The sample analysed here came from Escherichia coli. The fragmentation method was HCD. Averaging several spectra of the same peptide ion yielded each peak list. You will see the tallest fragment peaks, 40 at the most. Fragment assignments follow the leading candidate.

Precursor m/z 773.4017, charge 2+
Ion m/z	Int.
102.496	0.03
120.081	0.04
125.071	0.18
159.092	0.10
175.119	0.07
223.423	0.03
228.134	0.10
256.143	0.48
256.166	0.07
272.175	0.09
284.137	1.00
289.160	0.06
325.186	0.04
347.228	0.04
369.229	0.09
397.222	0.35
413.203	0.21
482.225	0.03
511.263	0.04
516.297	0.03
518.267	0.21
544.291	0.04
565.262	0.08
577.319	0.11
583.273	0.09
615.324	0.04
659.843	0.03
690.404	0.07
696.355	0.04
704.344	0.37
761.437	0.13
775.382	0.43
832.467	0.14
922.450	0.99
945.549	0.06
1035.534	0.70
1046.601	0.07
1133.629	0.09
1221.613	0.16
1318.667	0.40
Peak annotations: 284.14 -> int(PW), 922.45 -> y7+, 1035.53 -> y8+, 256.14 -> int(PW-CO), 775.38 -> y6+, 1318.67 -> y10+, 704.34 -> y5+, 397.22 -> int(IPW), 518.27 -> y4+, 1221.61 -> y9+, 228.13 -> b2+, 159.09 -> imm W, 175.12 -> y1+, 289.16 -> y2+, 120.08 -> imm F, 325.19 -> b3+, 511.26 -> b4+, 544.29 -> int(PWIF), 615.32 -> int(PWIFA), 659.84 -> y10++
Candidate peptides:
#1 [+43.0058]-AIPWIFAWTQNR (prob. 0.99)
Taxon: Escherichia coli; Order not fixed by the main ion series: A1-I2, T9-Q10